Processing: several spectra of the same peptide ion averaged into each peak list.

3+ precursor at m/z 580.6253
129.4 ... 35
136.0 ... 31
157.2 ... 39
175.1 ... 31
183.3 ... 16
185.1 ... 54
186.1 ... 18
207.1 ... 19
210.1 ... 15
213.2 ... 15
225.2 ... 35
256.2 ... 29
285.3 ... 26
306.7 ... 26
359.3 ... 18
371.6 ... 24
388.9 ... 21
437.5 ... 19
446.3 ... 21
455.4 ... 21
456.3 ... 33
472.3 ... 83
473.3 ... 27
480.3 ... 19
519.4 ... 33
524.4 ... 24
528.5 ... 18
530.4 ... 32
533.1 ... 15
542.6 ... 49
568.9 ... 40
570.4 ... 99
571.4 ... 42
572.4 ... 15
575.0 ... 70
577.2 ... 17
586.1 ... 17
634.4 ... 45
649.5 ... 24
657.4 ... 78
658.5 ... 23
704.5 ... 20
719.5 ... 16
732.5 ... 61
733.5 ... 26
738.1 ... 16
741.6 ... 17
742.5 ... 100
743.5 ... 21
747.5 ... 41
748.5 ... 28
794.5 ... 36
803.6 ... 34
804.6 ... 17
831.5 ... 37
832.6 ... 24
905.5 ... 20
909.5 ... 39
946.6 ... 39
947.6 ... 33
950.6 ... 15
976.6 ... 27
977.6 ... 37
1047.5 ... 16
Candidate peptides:
- RAPFPYVN[Deamidated]HSPNPSR | 0.99
Theoretical neutral mass: 1738.8540 Da
Bond coverage: 10 of 14
Peak annotations: 175.1 is y1+; 359.3 is y3+; 473.3 is y4+; 570.4 is y5+; 657.4 is y6+; 794.5 is y7+; 909.5 is y8+; 472.3 is b4+; 285.3 is b5++; 732.5 is b6+; 831.5 is b7+; 946.6 is b8+; 542.6 is b9++; 586.1 is b10++; 634.4 is b11++; 157.2 is y1-H2O+; 388.9 is y7-H2O++; 446.3 is y8-H2O++; 210.1 is b2-H2O+; 704.5 is a6+; 575.0 is precursor-H2O+++; 136.0 is imm(Y); 571.4 is y5+ isotope; 658.5 is y6+ isotope; 733.5 is b6+ isotope; 832.6 is b7+ isotope

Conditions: Origin (species): Zea mays. Fragmentation was done with HCD. Fragments were measured at unit resolution, so match them within 0.5 m/z.